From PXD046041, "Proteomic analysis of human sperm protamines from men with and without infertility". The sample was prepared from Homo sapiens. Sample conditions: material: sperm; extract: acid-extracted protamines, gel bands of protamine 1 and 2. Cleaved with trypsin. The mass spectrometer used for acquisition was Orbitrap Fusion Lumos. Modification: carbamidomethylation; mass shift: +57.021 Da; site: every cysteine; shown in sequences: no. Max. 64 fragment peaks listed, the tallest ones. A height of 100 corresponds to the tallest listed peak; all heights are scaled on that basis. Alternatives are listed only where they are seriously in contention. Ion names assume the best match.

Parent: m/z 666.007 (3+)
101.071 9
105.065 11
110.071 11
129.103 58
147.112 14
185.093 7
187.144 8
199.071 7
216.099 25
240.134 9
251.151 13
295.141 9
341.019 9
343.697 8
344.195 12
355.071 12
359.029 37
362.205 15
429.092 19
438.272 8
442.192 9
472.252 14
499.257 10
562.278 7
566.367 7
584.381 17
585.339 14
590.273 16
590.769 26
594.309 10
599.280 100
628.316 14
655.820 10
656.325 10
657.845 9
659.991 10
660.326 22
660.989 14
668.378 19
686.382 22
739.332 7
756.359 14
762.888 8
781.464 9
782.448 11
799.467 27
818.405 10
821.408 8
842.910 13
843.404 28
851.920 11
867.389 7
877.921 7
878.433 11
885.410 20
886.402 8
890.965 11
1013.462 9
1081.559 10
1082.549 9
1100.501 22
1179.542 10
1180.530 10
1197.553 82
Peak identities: 147.11 (y1 +K); 362.21 (y3 +SQ); 499.26 (y4 +H); 628.32 (y5 +E); 756.36 (y6 +Q); 885.41 (y7 +E); 1013.46 (y8 +Q); 1100.50 (y9 +S); 1197.55 (y10 +P); 599.28 (y10²⁺); 655.82 (y11²⁺ +I); 762.89 (y13²⁺ +IT); 890.97 (y15²⁺ +KQ); 594.31 (y15³⁺); 216.10 (b2 +SQ); 344.20 (b3 +K); 472.25 (b4 +Q); 585.34 (b5 +I); 686.38 (b6 +T); 343.70 (b6²⁺); 799.47 (b7 +I); 129.10 (y1-H2O); 739.33 (y6-NH3); 867.39 (y7-H2O); 1179.54 (y10-H2O); 1180.53 (y10-NH3); 590.27 (y10-H2O²⁺); 590.77 (y10-NH3²⁺); 818.41 (y14-NH3²⁺); 199.07 (b2-NH3); 668.38 (b6-H2O); 781.46 (b7-H2O); 782.45 (b7-NH3); 660.33 (precursor-NH3³⁺); 185.09 (internal-PS); 442.19 (internal-PSQE); 101.07 (immonium Q); 110.07 (immonium H); 656.33 (y11²⁺+i)
Call: SQKQITIPSQEQEHSQK [99%]
Modifications: none
Cleavages seen: 14 of 16
Organism: Homo sapiens
Measured neutral mass: 1994.999 Da
Stretches of unproven order: S1-Q2, S15-Q16